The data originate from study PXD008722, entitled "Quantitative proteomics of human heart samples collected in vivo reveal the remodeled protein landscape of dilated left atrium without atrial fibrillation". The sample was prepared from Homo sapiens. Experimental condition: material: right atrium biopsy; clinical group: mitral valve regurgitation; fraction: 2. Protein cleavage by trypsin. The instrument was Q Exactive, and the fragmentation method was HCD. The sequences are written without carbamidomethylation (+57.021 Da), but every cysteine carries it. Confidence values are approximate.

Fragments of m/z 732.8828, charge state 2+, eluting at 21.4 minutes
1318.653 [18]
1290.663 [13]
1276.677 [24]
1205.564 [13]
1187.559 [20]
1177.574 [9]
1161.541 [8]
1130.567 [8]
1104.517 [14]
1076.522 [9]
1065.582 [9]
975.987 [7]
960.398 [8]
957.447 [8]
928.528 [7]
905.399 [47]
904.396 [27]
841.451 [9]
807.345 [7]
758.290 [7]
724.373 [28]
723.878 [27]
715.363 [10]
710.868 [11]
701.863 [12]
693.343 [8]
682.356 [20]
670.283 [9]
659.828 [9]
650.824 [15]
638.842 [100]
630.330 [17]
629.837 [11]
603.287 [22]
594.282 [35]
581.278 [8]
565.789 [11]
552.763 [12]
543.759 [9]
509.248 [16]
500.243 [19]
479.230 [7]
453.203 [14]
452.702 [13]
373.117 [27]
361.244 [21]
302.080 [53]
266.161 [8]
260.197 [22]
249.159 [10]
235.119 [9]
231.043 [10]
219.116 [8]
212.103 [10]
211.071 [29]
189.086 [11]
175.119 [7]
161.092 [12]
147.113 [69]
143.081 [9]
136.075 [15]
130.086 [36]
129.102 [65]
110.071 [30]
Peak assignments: y1 at 147.113; y2 at 260.197; y3 at 361.244; y7 at 928.528; y8 at 1065.582; y10 at 1276.677; y10^2 at 638.842; y11^2 at 682.356; b2 at 189.086; b6 at 693.343; b8 at 957.447; b8^2 at 479.230; b9 at 1104.517; b9^2 at 552.763; b10 at 1205.564; b10^2 at 603.287; b11 at 1318.653; b11^2 at 659.828; y1-H2O at 129.102; y1-NH3 at 130.086; y10-H2O^2 at 629.837; y10-NH3^2 at 630.330; b9-H2O^2 at 543.759; b10-H2O at 1187.559; b10-H2O^2 at 594.282; b11-H2O^2 at 650.824; a2 at 161.092; a9 at 1076.522; a10 at 1177.574; a11 at 1290.663; precursor-H2O^2 at 723.878; precursor-NH3^2 at 724.373; int PN at 212.103; Imm-H at 110.071; Imm-Y at 136.075
Peptide call: TSPNHRYTFTLK - 99%
Mods: none; Molecular formula: C66H101N19O19; Monoisotopic mass: 1463.7521 Da; Mass error: -0.7 ppm; Intensity explained: 64%; Backbone bonds with an ion: 9 of 11; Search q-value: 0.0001; Protein match: Vesicle-fusing ATPase (NSF, P46459); Protein positions: 39-50; Protein's organism: Homo sapiens; Residues whose order the peaks leave open: P3-N4, Y7-T8